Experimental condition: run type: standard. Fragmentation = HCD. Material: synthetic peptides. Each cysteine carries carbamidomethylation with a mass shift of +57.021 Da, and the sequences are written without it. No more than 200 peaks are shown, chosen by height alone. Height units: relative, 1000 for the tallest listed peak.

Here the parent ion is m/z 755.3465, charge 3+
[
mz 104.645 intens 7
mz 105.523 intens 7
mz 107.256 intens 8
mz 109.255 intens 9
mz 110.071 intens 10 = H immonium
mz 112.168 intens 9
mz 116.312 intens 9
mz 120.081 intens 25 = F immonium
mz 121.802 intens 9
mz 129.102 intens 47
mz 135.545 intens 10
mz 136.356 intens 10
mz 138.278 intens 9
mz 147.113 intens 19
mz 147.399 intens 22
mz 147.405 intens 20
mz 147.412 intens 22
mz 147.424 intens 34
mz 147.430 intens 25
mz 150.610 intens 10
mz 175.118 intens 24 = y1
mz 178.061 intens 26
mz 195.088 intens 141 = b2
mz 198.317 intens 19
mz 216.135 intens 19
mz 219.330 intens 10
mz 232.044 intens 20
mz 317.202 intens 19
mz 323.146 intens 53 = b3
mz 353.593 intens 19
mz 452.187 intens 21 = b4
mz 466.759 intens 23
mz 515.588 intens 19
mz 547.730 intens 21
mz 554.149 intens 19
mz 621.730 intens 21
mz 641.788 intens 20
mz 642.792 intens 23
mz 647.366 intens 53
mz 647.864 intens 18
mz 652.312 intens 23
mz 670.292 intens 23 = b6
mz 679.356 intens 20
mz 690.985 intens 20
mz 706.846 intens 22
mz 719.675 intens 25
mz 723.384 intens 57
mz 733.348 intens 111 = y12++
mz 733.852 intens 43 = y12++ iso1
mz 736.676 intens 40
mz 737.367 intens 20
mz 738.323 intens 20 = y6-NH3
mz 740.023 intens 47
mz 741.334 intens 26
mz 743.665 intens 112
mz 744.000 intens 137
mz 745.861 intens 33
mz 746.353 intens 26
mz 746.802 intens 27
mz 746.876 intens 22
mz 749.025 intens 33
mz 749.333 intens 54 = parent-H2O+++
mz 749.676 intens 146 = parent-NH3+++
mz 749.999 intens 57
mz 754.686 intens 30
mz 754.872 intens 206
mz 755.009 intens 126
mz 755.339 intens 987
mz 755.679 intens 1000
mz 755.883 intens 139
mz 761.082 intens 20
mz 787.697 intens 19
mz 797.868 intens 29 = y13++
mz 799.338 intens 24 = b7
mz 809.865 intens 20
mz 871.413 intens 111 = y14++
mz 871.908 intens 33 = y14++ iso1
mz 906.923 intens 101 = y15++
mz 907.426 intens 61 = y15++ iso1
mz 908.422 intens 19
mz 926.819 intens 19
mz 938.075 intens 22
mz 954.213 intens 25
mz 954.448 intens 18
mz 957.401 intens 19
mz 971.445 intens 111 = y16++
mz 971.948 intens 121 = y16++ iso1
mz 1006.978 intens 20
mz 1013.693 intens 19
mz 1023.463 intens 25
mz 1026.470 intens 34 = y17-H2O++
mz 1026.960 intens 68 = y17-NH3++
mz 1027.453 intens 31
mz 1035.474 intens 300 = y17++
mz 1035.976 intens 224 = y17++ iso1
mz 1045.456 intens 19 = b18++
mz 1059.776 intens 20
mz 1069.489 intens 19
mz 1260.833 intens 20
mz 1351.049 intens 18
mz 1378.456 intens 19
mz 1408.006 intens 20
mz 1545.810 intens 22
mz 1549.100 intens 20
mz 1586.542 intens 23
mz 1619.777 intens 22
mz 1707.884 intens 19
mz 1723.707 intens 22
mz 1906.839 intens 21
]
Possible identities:
#1 GHQEAFEPAERAWEHNAER (0.90)
Chemical formula: C97H138N32O32
Calculated monoisotopic mass: 2263.0155 Da
Precursor error: +1.0 ppm
Bonds covered: 7 of 18
Stretches of unproven order: G1-H2, P8-E18